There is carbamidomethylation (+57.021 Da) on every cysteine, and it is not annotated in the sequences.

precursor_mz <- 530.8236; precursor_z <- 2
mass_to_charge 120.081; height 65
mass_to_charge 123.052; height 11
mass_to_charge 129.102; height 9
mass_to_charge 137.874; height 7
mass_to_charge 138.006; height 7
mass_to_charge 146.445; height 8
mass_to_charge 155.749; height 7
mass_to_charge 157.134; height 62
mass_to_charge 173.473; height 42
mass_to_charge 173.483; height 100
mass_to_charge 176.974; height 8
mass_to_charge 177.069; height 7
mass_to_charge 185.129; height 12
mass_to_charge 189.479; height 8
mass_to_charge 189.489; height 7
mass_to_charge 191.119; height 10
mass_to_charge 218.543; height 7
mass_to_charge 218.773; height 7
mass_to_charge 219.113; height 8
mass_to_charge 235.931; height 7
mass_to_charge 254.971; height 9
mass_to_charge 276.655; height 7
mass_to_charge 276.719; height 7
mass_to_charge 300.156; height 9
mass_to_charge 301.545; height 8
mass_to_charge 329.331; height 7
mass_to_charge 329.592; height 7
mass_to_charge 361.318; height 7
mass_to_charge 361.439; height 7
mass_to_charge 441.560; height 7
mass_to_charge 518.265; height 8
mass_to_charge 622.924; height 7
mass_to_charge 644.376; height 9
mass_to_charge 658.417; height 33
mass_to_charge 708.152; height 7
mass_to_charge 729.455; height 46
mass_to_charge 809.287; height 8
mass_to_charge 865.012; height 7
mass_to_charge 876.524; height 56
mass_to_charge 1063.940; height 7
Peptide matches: {"ALFALDAIVK": "90%"}
Molecular formula: C51H85N11O13
Bond coverage: 3 of 9
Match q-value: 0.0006
Source protein: Riboflavin synthase (ribE, Q72CT3)
Location: 28-37
Protein's organism: Nitratidesulfovibrio vulgaris
Observed mass: 1059.633 Da
Stretches of unproven order: A1-L2, L5-K10
Fragment annotation:
mass_to_charge 120.081; height 65; assignment imm F
mass_to_charge 123.052; height 11; assignment ?
mass_to_charge 129.102; height 9; assignment y1-H2O
mass_to_charge 137.874; height 7; assignment ?
mass_to_charge 138.006; height 7; assignment ?
mass_to_charge 146.445; height 8; assignment ?
mass_to_charge 155.749; height 7; assignment ?
mass_to_charge 157.134; height 62; assignment a2
mass_to_charge 173.473; height 42; assignment ?
mass_to_charge 173.483; height 100; assignment ?
mass_to_charge 176.974; height 8; assignment ?
mass_to_charge 177.069; height 7; assignment ?
mass_to_charge 185.129; height 12; assignment b2
mass_to_charge 189.479; height 8; assignment ?
mass_to_charge 189.489; height 7; assignment ?
mass_to_charge 191.119; height 10; assignment internal-FA-CO
mass_to_charge 218.543; height 7; assignment ?
mass_to_charge 218.773; height 7; assignment ?
mass_to_charge 219.113; height 8; assignment internal-FA
mass_to_charge 235.931; height 7; assignment ?
mass_to_charge 254.971; height 9; assignment ?
mass_to_charge 276.655; height 7; assignment ?
mass_to_charge 276.719; height 7; assignment ?
mass_to_charge 300.156; height 9; assignment internal-ALD
mass_to_charge 301.545; height 8; assignment ?
mass_to_charge 329.331; height 7; assignment ?
mass_to_charge 329.592; height 7; assignment ?
mass_to_charge 361.318; height 7; assignment ?
mass_to_charge 361.439; height 7; assignment ?
mass_to_charge 441.560; height 7; assignment ?
mass_to_charge 518.265; height 8; assignment ?
mass_to_charge 622.924; height 7; assignment ?
mass_to_charge 644.376; height 9; assignment ?
mass_to_charge 658.417; height 33; assignment y6
mass_to_charge 708.152; height 7; assignment ?
mass_to_charge 729.455; height 46; assignment y7
mass_to_charge 809.287; height 8; assignment ?
mass_to_charge 865.012; height 7; assignment ?
mass_to_charge 876.524; height 56; assignment y8
mass_to_charge 1063.940; height 7; assignment ?

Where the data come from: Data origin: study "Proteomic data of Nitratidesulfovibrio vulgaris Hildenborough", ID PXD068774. Source species: Nitratidesulfovibrio vulgaris str. Hildenborough. The sample: strain: Hildenborough DSM 644; material: whole cell pellet; treatment: no sulfamethoxazole; dose: 0 µM; medium: hydrogen, acetate, sulfate; time: day 31, late stationary phase; extract: tryptic digest of crude extract. Protease: trypsin. Acquisition details: instrument Orbitrap Fusion, fragmentation HCD.